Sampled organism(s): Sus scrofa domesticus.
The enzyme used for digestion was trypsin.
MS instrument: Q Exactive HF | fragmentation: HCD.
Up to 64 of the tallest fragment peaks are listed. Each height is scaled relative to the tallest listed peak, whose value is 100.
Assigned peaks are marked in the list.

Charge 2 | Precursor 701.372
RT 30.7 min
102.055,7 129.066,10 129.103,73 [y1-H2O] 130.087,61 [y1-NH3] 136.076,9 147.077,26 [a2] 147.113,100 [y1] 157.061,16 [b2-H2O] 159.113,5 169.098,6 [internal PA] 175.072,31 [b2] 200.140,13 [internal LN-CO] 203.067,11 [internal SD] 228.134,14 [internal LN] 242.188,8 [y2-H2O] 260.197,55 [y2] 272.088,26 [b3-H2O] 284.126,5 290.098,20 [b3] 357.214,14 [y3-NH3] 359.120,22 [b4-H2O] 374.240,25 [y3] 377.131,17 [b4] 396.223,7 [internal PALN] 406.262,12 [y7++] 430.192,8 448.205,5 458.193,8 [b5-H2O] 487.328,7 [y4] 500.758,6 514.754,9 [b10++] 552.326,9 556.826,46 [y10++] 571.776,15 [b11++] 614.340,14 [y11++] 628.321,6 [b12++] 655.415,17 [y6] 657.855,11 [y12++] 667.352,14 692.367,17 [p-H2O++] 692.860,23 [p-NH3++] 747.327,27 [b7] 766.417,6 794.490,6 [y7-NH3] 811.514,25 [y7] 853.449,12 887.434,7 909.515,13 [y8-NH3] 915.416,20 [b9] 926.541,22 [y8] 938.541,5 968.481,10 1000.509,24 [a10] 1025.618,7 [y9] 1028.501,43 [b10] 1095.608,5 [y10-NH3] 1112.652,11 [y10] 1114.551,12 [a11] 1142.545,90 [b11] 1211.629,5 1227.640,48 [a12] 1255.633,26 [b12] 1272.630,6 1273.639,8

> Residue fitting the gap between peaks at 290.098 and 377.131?
The difference is 87.033, which corresponds to serine (S), residue mass 87.032.

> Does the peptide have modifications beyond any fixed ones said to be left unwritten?
None to report.

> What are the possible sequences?
* SSDSVDRPALNLK	99%